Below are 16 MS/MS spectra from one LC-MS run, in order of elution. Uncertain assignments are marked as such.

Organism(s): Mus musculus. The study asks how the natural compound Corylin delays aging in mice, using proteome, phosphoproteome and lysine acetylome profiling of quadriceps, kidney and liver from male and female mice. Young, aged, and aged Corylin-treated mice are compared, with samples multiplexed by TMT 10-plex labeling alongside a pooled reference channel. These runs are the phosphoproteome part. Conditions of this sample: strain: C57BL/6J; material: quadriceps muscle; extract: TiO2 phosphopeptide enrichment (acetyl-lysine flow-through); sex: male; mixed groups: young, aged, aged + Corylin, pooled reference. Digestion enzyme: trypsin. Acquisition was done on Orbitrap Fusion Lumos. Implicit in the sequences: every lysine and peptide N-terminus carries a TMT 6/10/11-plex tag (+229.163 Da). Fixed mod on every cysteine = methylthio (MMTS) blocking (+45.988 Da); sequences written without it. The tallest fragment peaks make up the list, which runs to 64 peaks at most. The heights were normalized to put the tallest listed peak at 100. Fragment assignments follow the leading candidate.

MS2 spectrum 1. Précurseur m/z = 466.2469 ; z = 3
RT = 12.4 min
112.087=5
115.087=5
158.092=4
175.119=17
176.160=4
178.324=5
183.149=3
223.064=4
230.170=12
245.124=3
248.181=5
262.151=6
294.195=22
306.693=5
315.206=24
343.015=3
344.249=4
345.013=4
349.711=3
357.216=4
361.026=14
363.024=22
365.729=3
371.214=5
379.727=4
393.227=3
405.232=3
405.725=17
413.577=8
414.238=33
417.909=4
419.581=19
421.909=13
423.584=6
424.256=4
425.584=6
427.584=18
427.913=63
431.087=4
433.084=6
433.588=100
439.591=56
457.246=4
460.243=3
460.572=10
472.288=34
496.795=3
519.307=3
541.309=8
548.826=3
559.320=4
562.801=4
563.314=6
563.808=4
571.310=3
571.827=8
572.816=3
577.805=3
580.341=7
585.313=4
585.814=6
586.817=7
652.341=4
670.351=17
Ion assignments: 175.119 y(1)+; 262.151 y(2)+; 472.288 y(4)+; 315.206 b(3)++; 379.727 b(4)++; 158.092 y(1)-NH3+; 245.124 y(2)-NH3+; 541.309 y(5)-H3PO4+; 670.351 y(6)-H3PO4+; 457.246 y(8)-H3PO4++; 306.693 b(3)-NH3++; 371.214 b(4)-NH3++; 414.238 b(5)-H3PO4++; 519.307 b(7)-H3PO4++; 433.588 p-H3PO4+++; 460.243 p-H2O+++; 460.572 p-NH3+++; 112.087 immonium R-NH3; 230.170 whole tag
Putative IDs:
* RSRES[+79.9663]PLSR	firm
Matched intensity: 42%
Bond coverage: 5 of 8
Protein: Striated muscle-specific serine/threonine-protein kinase (Speg, Q62407)
Protein's organism: Mus musculus

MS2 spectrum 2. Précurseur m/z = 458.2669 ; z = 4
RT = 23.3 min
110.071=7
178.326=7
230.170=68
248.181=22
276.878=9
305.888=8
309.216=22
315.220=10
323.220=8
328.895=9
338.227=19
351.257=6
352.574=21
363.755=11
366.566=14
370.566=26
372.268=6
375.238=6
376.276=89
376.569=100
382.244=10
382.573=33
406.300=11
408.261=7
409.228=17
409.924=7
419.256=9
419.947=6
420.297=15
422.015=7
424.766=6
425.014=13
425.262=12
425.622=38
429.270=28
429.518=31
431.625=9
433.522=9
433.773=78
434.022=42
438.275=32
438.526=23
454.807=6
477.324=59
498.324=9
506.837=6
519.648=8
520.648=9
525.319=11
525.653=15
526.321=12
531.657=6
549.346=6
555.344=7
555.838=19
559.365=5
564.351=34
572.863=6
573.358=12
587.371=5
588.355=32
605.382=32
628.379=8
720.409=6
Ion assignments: 376.276 y(1)+; 477.324 y(2)+; 605.382 y(3)+; 720.409 y(4)+; 372.268 b(2)++; 409.228 b(6)+++; 587.371 y(3)-H2O+; 588.355 y(3)-NH3+; 363.755 b(2)-NH3++; 420.297 b(3)-NH3++; 506.837 b(5)-H3PO4++; 564.351 b(6)-H3PO4++; 628.379 b(7)-H3PO4++; 433.773 p-H3PO4++++; 230.170 whole tag; 434.022 p-H3PO4++++ iso1
Putative IDs:
* KRLS[+79.9663]SDQTK	tentative
* KRLSS[+79.9663]DQTK	tentative
Same sequence; the site is what is uncertain.
Protein: Myopalladin (Mypn, Q5DTJ9)
Protein's organism: Mus musculus

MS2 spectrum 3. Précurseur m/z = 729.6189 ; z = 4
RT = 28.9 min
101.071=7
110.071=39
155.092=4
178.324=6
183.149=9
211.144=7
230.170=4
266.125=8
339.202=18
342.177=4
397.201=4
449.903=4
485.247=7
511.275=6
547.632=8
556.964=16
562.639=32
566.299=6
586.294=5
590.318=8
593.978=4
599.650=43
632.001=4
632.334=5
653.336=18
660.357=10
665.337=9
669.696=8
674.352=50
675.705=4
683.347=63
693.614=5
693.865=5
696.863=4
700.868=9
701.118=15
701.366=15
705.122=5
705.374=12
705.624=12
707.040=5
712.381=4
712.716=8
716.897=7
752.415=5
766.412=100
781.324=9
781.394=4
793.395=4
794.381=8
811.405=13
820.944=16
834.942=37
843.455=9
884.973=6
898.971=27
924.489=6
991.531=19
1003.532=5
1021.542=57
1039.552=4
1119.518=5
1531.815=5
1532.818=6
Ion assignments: 781.324 y(7)+; 1119.518 y(10)+; 674.352 b(10)++; 449.903 b(10)+++; 1531.815 b(12)+; 766.412 b(12)++; 511.275 b(12)+++; 834.942 b(13)++; 556.964 b(13)+++; 898.971 b(14)++; 599.650 b(14)+++; 632.001 b(15)+++; 669.696 b(16)+++; 712.381 b(17)+++; 485.247 y(5)-H3PO4+; 586.294 y(6)-H3PO4+; 683.347 y(7)-H3PO4+; 342.177 y(7)-H3PO4++; 811.405 y(8)-H3PO4+; 924.489 y(9)-H3PO4+; 1021.542 y(10)-H3PO4+; 705.122 p-H3PO4++++; 183.149 PL-CO internal; 211.144 PL internal; 266.125 HQ internal; 339.202 QPL internal; 101.071 immonium Q; 110.071 immonium H; 230.170 whole tag; 632.334 b(15)+++ iso1; 705.374 p-H3PO4++++ iso1; 705.624 p-H3PO4++++ iso2; 712.716 b(17)+++ iso1; 1532.818 b(12)+ iso1
Putative IDs:
* QGHREPVQGEIAHQPLQPTGPS[+79.9663]SR	tentative
* QGHREPVQGEIAHQPLQPTGPSS[+79.9663]R	speculative
Same sequence; the site is what is uncertain.
Protein: Histidine-rich calcium-binding protein (Hrc, Q9WVE4)
Protein's organism: Mus musculus

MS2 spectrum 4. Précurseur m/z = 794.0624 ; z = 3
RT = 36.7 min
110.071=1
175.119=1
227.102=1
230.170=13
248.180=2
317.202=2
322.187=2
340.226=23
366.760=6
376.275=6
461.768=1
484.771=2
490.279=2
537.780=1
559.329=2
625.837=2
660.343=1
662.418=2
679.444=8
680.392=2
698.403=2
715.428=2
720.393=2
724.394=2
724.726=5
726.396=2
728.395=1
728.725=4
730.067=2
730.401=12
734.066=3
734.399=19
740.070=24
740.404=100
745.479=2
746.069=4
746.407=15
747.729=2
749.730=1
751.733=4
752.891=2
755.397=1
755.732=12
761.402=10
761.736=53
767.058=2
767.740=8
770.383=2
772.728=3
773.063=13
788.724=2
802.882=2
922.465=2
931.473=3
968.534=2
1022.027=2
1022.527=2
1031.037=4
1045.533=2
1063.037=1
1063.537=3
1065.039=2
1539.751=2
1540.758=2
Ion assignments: 376.275 y(1)+; 679.444 y(3)+; 340.226 y(3)++; 461.768 y(6)++; 317.202 b(1)+; 559.329 b(3)+; 715.428 b(4)+; 662.418 y(3)-NH3+; 698.403 b(4)-NH3+; 968.534 b(7)-H3PO4+; 484.771 b(7)-H3PO4++; 761.402 p-H3PO4+++; 772.728 p-CH4SO+++; 230.170 whole tag
Putative IDs:
* SLERPS[+79.9663]SSASM[+15.9949]AGDFRK	tentative
* SLERPSS[+79.9663]SASM[+15.9949]AGDFRK	tentative
Same sequence; the site is what is uncertain.
Protein: Sorbin and SH3 domain-containing protein 2 (Sorbs2, Q3UTJ2)
Protein's organism: Mus musculus

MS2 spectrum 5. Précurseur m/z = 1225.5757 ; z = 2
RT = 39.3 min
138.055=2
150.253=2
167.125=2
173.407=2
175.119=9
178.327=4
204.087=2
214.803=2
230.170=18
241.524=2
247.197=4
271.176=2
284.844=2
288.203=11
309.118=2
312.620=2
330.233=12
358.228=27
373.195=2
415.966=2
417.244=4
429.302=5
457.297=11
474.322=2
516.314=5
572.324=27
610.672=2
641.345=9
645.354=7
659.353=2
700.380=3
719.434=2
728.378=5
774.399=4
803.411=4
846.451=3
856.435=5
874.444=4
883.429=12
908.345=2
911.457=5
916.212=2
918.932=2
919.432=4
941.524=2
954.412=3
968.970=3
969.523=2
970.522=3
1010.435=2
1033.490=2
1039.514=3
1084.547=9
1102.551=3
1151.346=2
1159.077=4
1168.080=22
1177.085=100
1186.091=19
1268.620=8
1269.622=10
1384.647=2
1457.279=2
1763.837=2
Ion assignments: 175.119 y(1)+; 288.203 y(2)+; 417.244 y(3)+; 516.314 y(4)+; 645.354 y(5)+; 774.399 y(6)+; 911.457 y(7)+; 1039.514 y(8)+; 1268.620 y(10)+; 358.228 b(1)+; 457.297 b(2)+; 572.324 b(3)+; 659.353 b(4)+; 954.412 b(7)+; 271.176 y(2)-NH3+; 641.345 b(4)-H2O+; 728.378 b(5)-H3PO4+; 856.435 b(7)-H3PO4+; 969.523 b(8)-H3PO4+; 1084.547 b(9)-H3PO4+; 918.932 b(15)-H3PO4++; 330.233 a(1)+; 429.302 a(2)+; 230.170 whole tag; 919.432 b(15)-H3PO4++ iso1; 1269.622 y(10)+ iso1
Putative IDs:
* QVDSS[+79.9663]GAIDTQQHEEVELR	good
* QVDS[+79.9663]SGAIDTQQHEEVELR	speculative
Same sequence; the site is what is uncertain.
Matched intensity: 47%
Bond coverage: 14 of 18
Protein: Ankyrin-1 (Ank1, Q02357)
Protein's organism: Mus musculus

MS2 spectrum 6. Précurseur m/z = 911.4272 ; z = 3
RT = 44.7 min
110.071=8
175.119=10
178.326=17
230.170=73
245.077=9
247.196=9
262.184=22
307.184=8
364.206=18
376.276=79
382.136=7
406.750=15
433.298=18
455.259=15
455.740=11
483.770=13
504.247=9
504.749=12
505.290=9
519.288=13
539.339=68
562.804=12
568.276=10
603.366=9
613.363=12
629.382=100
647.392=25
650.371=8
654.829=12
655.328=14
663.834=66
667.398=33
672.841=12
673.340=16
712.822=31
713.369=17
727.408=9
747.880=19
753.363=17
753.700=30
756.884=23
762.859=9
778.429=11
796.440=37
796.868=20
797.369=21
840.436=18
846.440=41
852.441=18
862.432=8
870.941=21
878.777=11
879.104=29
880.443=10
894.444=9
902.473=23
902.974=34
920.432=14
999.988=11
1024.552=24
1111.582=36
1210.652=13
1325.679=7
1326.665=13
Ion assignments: 376.276 y(1)+; 539.339 y(2)+; 667.398 y(3)+; 796.440 y(4)+; 1024.552 y(6)+; 1111.582 y(7)+; 1210.652 y(8)+; 1325.679 y(9)+; 650.371 y(3)-NH3+; 778.429 y(4)-H2O+; 894.444 y(5)-NH3+; 654.829 y(9)-NH3++; 613.363 b(4)-H3PO4+; 307.184 b(4)-H3PO4++; 727.408 b(5)-H3PO4+; 364.206 b(5)-H3PO4++; 504.247 b(7)-H3PO4++; 568.276 b(9)-H3PO4++; 712.822 b(12)-H3PO4++; 230.170 whole tag; 504.749 b(7)-H3PO4++ iso1; 655.328 y(9)-NH3++ iso1
Putative IDs:
* RTGS[+79.9663]NIS[+79.9663]GASSDVSLDEQYK	fair
* RT[+79.9663]GSNIS[+79.9663]GASSDVSLDEQYK	speculative
Same sequence; the site is what is uncertain.
Protein: Oxysterol-binding protein 1 (Osbp, Q3B7Z2)
Protein's organism: Mus musculus

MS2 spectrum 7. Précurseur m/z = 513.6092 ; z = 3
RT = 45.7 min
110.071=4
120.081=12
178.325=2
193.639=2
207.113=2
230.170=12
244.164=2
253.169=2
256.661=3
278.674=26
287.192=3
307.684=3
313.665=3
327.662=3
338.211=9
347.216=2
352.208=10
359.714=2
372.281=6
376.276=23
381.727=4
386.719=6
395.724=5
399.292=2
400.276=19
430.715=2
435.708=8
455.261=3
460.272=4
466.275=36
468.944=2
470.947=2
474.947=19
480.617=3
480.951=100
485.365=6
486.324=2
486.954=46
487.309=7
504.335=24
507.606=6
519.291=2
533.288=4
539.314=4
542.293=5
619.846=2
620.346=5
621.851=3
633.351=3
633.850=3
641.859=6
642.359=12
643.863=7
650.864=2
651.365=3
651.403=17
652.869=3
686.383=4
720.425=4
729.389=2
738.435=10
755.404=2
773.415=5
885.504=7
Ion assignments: 376.276 y(1)+; 504.335 y(2)+; 651.403 y(3)+; 738.435 y(4)+; 885.504 y(5)+; 193.639 b(1)++; 244.164 b(2)++; 327.662 b(3)++; 486.324 y(2)-H2O+; 720.425 y(4)-H2O+; 278.674 b(3)-H3PO4++; 352.208 b(4)-H3PO4++; 395.724 b(5)-H3PO4++; 435.708 b(5)-H2O++; 533.288 b(7)-H3PO4++; 480.951 p-H3PO4+++; 507.606 p-H2O+++; 120.081 immonium F; 230.170 whole tag
Putative IDs:
* RTS[+79.9663]FSFQK	good
* RT[+79.9663]SFSFQK	speculative
Same sequence; the site is what is uncertain.
Matched intensity: 50%
Bond coverage: 7 of 7
Protein: Target of rapamycin complex 2 subunit MAPKAP1 (Mapkap1, Q8BKH7)
Protein's organism: Mus musculus

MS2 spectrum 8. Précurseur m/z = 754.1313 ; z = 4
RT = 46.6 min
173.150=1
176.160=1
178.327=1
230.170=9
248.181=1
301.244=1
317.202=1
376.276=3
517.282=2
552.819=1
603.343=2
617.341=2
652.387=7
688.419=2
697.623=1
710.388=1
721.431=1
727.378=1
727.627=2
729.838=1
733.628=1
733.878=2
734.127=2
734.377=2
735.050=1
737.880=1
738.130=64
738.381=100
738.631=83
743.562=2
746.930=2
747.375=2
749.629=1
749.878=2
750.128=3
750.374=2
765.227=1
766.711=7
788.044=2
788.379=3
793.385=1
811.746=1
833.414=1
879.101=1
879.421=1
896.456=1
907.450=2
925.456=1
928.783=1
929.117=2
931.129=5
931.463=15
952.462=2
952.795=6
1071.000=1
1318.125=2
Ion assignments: 376.276 y(1)+; 652.387 y(3)+; 896.456 y(5)+; 317.202 b(1)+; 517.282 b(3)+; 788.044 b(14)+++; 749.629 p-H2O++++; 749.878 p-NH3++++; 230.170 whole tag; 750.128 p-NH3++++ iso1; 750.374 p-NH3++++ iso2; 788.379 b(14)+++ iso1
Putative IDs:
* SAET[+79.9663]EKEMANMKEDFEK	good
Matched intensity: 10%
Bond coverage: 5 of 16
Protein: Myosin-4 (Myh4, Q5SX39)
Protein's organism: Mus musculus

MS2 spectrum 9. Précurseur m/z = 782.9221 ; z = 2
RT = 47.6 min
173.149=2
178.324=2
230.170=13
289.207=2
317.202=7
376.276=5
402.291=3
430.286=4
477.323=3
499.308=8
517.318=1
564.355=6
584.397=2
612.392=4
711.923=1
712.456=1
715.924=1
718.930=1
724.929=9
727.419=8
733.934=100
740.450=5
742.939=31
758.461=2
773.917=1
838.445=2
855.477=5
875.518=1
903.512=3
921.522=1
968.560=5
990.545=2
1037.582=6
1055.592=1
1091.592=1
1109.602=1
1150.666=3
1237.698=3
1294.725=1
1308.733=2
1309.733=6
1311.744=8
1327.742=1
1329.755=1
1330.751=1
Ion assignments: 376.276 y(1)+; 477.323 y(2)+; 564.355 y(3)+; 727.419 y(4)+; 855.477 y(5)+; 968.560 y(6)+; 317.202 b(1)+; 430.286 b(2)+; 838.445 y(5)-NH3+; 1037.582 y(7)-H3PO4+; 1150.666 y(8)-H3PO4+; 499.308 b(3)-H3PO4+; 612.392 b(4)-H3PO4+; 740.450 b(5)-H3PO4+; 903.512 b(6)-H3PO4+; 990.545 b(7)-H3PO4+; 1091.592 b(8)-H3PO4+; 289.207 a(1)+; 402.291 a(2)+; 733.934 p-H3PO4++; 773.917 p-H2O++; 230.170 whole tag
Putative IDs:
* SLS[+79.9663]LQYSTK	firm
Matched intensity: 70%
Bond coverage: 8 of 8
Protein: Titin (Ttn, A2ASS6)
Protein's organism: Mus musculus

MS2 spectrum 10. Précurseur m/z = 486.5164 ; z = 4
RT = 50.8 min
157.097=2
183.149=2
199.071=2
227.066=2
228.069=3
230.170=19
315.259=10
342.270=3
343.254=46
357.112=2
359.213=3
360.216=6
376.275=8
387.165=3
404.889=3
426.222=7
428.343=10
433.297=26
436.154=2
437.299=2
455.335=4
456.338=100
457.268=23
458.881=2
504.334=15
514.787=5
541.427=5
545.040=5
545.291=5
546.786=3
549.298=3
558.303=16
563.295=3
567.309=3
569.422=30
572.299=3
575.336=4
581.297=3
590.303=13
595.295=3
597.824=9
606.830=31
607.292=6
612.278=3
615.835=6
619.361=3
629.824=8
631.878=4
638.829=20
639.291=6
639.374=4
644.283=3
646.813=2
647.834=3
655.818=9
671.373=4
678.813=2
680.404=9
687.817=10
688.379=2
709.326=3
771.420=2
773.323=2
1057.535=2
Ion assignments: 376.275 y(1)+; 433.297 y(2)+; 504.334 y(3)+; 619.361 y(4)+; 639.291 y(9)++; 687.817 y(10)++; 458.881 y(10)+++; 343.254 b(1)+; 456.338 b(2)+; 569.422 b(3)+; 688.379 y(5)-H3PO4+; 546.786 y(8)-H3PO4++; 590.303 y(9)-H3PO4++; 607.292 y(9)-CH4SO++; 638.829 y(10)-H3PO4++; 655.818 y(10)-CH4SO++; 678.813 y(10)-H2O++; 671.373 b(10)-H3PO4++; 315.259 a(1)+; 428.343 a(2)+; 541.427 a(3)+; 230.170 whole tag
Putative IDs:
* LLIPSTRM[+15.9949]S[+79.9663]DAGK	tentative
* LLIPST[+79.9663]RM[+15.9949]SDAGK	tentative
* LLIPS[+79.9663]TRM[+15.9949]SDAGK	speculative
Same sequence; the site is what is uncertain.
Protein: Titin (Ttn, A2ASS6)
Protein's organism: Mus musculus

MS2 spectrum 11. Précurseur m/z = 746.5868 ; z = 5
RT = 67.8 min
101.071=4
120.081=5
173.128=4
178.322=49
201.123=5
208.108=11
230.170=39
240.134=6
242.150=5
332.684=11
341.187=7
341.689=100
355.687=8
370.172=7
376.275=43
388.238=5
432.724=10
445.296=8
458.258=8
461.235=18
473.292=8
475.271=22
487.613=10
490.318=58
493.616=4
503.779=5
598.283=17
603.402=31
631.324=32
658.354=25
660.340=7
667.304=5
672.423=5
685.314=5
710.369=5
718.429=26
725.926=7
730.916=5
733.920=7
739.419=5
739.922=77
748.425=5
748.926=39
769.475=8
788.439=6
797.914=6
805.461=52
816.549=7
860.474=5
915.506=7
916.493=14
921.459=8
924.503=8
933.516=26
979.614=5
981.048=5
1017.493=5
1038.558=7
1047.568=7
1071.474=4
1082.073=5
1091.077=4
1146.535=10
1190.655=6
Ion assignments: 376.275 y(1)+; 490.318 y(2)+; 603.402 y(3)+; 718.429 y(4)+; 805.461 y(5)+; 933.516 y(6)+; 1190.655 y(9)+; 388.238 b(2)+; 475.271 b(3)+; 797.914 b(12)++; 473.292 y(2)-NH3+; 788.439 y(5)-NH3+; 915.506 y(6)-H2O+; 916.493 y(6)-NH3+; 458.258 y(6)-H2O++; 631.324 b(5)-H3PO4+; 748.926 b(12)-H3PO4++; 1047.568 b(18)-H3PO4++; 1091.077 b(19)-H3PO4++; 173.128 LS-CO internal; 201.123 LS internal; 242.150 QL internal; 370.172 PGSQ internal; 445.296 SK internal; 598.283 PGSQLD internal; 769.475 PGGLSK internal; 101.071 immonium Q; 230.170 whole tag
Putative IDs:
* TGSSS[+79.9663]PPGGLSKPGSQLDSM[+15.9949]LGSLQSDLNK	fair
* TGSS[+79.9663]SPPGGLSKPGSQLDSM[+15.9949]LGSLQSDLNK	speculative
Same sequence; the site is what is uncertain.
Protein: Paxillin (Pxn, Q8VI36)
Protein's organism: Mus musculus

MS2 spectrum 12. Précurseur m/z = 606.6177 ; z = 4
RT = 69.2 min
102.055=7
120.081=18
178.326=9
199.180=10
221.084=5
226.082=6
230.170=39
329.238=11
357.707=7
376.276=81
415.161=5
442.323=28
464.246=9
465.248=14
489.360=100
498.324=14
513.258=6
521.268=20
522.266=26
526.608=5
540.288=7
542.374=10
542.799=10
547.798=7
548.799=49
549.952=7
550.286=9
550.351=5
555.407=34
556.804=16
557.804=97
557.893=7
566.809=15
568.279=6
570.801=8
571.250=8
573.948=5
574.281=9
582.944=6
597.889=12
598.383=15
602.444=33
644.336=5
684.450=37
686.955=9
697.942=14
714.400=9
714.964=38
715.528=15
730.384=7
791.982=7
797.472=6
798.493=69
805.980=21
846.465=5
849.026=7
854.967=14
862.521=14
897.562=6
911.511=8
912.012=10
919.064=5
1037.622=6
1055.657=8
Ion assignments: 376.276 y(1)+; 489.360 y(2)+; 602.444 y(3)+; 715.528 y(4)+; 329.238 b(1)+; 442.323 b(2)+; 555.407 b(3)+; 684.450 b(4)+; 798.493 b(5)+; 897.562 b(6)+; 854.967 b(11)++; 911.511 b(12)++; 714.964 y(9)-H3PO4++; 1037.622 b(8)-H3PO4+; 697.942 b(9)-H3PO4++; 805.980 b(11)-H3PO4++; 862.521 b(12)-H3PO4++; 919.064 b(13)-H3PO4++; 102.055 immonium E; 230.170 whole tag; 912.012 b(12)++ iso1
Putative IDs:
* VIIENVGT[+79.9663]KSELIIK	good
* VIIENVGTKS[+79.9663]ELIIK	speculative
Same sequence; the site is what is uncertain.
Matched intensity: 53%
Bond coverage: 10 of 14
Protein: Titin (Ttn, A2ASS6)
Protein's organism: Mus musculus

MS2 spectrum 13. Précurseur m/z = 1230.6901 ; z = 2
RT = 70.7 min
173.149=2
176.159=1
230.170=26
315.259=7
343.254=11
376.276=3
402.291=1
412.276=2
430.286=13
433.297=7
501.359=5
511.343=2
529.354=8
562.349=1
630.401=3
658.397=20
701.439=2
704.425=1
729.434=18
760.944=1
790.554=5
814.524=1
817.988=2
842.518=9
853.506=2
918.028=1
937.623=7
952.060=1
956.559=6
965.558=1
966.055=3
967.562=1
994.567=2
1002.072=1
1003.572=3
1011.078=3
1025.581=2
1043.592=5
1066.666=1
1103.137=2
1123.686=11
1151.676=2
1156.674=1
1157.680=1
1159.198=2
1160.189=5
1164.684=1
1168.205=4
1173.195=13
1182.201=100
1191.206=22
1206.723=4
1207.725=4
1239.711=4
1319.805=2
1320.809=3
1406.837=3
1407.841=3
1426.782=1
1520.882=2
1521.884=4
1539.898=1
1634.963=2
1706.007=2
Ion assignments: 376.276 y(1)+; 433.297 y(2)+; 790.554 y(3)+; 937.623 y(4)+; 1066.666 y(5)+; 1123.686 y(6)+; 343.254 b(1)+; 430.286 b(2)+; 529.354 b(3)+; 658.397 b(4)+; 729.434 b(5)+; 842.518 b(6)+; 956.559 b(7)+; 1043.592 b(8)+; 1156.674 b(9)+; 1206.723 y(7)-H3PO4+; 1319.805 y(8)-H3PO4+; 1406.837 y(9)-H3PO4+; 1520.882 y(10)-H3PO4+; 760.944 y(10)-H3PO4++; 412.276 b(2)-H2O+; 511.343 b(3)-H2O+; 1025.581 b(8)-H2O+; 1239.711 b(10)-H3PO4+; 965.558 b(14)-H3PO4++; 315.259 a(1)+; 402.291 a(2)+; 501.359 a(3)+; 630.401 a(4)+; 701.439 a(5)+; 814.524 a(6)+; 230.170 whole tag; 966.055 b(14)-H3PO4++ iso1; 1157.680 b(9)+ iso1; 1207.725 y(7)-H3PO4+ iso1; 1320.809 y(8)-H3PO4+ iso1; 1407.841 y(9)-H3PO4+ iso1
Putative IDs:
* LSVEALNSLT[+79.9663]GEFKGK	firm
Matched intensity: 53%
Bond coverage: 15 of 15
Protein: Creatine kinase M-type (Ckm, P07310)
Protein's organism: Mus musculus

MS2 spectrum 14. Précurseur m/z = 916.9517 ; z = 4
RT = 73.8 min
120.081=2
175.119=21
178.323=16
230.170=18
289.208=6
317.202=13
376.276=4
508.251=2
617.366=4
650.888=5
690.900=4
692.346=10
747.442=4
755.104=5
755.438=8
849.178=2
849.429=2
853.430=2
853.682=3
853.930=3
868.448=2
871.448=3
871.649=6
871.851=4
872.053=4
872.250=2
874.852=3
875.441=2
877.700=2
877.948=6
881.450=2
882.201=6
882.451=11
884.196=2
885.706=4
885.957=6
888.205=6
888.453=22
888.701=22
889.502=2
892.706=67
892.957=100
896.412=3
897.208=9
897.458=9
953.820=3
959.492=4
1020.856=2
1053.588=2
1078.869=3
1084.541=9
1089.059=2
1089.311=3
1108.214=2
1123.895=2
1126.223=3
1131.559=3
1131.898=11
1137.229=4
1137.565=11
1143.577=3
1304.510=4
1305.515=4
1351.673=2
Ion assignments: 175.119 y(1)+; 508.251 y(4)+; 317.202 b(1)+; 692.346 b(4)+; 1304.510 b(9)+; 875.441 b(16)+++; 650.888 y(9)-H3PO4++; 289.208 a(1)+; 120.081 immonium F; 230.170 whole tag; 1305.515 b(9)+ iso1
Putative IDs:
* SPYDCSNFDKEFLSEKPRLS[+79.9663]FADR	fair
* SPYDCSNFDKEFLS[+79.9663]EKPRLSFADR	speculative
Same sequence; the site is what is uncertain.
Protein: Protein kinase C theta type (Prkcq, Q02111)
Protein's organism: Mus musculus

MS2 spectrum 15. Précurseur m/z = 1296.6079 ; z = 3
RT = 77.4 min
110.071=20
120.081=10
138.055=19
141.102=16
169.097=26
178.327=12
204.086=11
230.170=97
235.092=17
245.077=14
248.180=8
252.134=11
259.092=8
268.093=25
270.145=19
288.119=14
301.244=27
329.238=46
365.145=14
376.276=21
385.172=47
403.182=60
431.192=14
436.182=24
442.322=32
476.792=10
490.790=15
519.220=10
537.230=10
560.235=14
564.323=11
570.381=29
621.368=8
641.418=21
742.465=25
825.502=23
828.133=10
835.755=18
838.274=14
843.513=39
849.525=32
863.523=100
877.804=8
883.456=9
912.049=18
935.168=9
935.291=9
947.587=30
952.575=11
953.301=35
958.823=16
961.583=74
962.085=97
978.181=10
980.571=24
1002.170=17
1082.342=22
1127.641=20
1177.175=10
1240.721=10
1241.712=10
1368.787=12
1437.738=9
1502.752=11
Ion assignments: 235.092 y(2)+; 403.182 y(4)+; 329.238 b(1)+; 442.322 b(2)+; 570.381 b(3)+; 641.418 b(4)+; 742.465 b(5)+; 843.513 b(6)+; 980.571 b(7)+; 490.790 b(7)++; 1127.641 b(8)+; 564.323 b(8)++; 1240.721 b(9)+; 1368.787 b(10)+; 863.523 b(11)++; 912.049 b(12)++; 961.583 b(13)++; 1437.738 b(21)++; 288.119 y(3)-H2O+; 385.172 y(4)-H2O+; 825.502 b(6)-H2O+; 952.575 b(13)-H2O++; 301.244 a(1)+; 141.102 PA-CO internal; 169.097 PA internal; 245.077 ED internal; 252.134 PAT-H2O internal; 259.092 EE internal; 270.145 PAT internal; 431.192 PGFE internal; 560.235 PGFEE internal; 110.071 immonium H; 120.081 immonium F; 230.170 whole tag; 962.085 b(13)++ iso1
Putative IDs:
* VIQATTHFLQKPVPGFEECEDEVTS[+79.9663]DPATD	tentative
* VIQATTHFLQKPVPGFEECEDEVT[+79.9663]SDPATD	tentative
Same sequence; the site is what is uncertain.
Protein: Protein farnesyltransferase subunit beta (Fntb, Q8K2I1)
Protein's organism: Mus musculus

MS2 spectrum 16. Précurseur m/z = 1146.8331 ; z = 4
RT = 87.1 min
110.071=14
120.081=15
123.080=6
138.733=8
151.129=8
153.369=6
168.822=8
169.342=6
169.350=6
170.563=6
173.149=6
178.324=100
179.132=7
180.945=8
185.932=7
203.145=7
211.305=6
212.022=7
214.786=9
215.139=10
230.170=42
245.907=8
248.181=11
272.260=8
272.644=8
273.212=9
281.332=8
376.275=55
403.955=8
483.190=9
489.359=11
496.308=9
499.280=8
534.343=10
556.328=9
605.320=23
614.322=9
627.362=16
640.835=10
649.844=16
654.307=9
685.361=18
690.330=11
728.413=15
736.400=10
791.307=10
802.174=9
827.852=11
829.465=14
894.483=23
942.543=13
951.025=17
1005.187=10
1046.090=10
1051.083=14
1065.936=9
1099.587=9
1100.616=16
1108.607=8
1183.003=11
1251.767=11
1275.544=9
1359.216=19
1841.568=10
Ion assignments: 376.275 y(1)+; 534.343 y(3)+; 736.400 y(5)+; 894.483 y(12)++; 951.025 y(13)++; 1051.083 y(15)++; 1100.616 y(16)++; 1359.216 y(21)++; 556.328 b(4)+; 627.362 b(5)+; 728.413 b(6)+; 829.465 b(7)+; 942.543 b(8)+; 120.081 immonium F; 230.170 whole tag
Putative IDs:
* TGPAATTLS[+79.9663]DTAAAESLVDSSEVTVIGFFKDVESDSAK	tentative
* TGPAATTLSDT[+79.9663]AAAESLVDSSEVTVIGFFKDVESDSAK	speculative
Same sequence; the site is what is uncertain.
Protein: Protein disulfide-isomerase (P4hb, P09103)
Protein's organism: Mus musculus